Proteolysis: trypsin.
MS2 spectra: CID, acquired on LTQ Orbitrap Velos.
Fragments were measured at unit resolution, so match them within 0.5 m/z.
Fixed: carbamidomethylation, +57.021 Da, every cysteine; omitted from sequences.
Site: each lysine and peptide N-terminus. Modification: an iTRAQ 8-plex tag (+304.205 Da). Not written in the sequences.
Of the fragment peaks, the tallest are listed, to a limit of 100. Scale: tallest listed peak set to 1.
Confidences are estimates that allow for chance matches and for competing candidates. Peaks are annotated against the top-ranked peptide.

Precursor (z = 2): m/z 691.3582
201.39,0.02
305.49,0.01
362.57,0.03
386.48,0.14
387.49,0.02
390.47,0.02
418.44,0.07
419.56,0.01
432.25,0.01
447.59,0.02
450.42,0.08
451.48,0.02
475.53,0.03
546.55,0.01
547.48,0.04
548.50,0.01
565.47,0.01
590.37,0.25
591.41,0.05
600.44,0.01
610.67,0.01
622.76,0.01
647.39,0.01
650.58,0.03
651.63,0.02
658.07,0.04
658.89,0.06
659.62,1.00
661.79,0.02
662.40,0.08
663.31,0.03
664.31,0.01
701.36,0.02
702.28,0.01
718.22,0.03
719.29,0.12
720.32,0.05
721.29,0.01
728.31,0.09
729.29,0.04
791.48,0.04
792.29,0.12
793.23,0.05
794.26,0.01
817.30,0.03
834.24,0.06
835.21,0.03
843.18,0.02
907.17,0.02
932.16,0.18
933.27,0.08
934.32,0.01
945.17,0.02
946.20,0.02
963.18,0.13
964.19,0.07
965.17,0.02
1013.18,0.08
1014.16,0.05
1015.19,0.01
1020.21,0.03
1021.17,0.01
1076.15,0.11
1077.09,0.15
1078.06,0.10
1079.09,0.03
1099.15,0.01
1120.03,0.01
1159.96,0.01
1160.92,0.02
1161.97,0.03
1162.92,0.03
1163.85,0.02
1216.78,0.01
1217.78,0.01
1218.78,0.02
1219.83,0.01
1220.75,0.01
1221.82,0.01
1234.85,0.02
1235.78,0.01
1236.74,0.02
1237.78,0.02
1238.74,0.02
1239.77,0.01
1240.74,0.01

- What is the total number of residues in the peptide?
  The peptide is 11 residues long.

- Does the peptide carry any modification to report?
  Yes, the following: oxidation on M8.

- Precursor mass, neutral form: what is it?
  1380.702 Da, calculated as (m/z − 1.00728) × 2.

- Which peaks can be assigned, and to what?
  450.42 (y(4)) | 792.29 (y(8)) | 590.37 (b(3)) | 817.30 (b(6)) | 451.48 (y(4)+i) | 591.41 (b(3)+i) | 793.23 (y(8)+i)

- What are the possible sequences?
  GLDGAVDM(ox)GAR
Est. probability: 99%

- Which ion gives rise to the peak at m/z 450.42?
  The ion at m/z 450.42 is y(4), corresponding to the last 4 residues (MGAR), charge 1+.

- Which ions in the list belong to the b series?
  b3 and b6.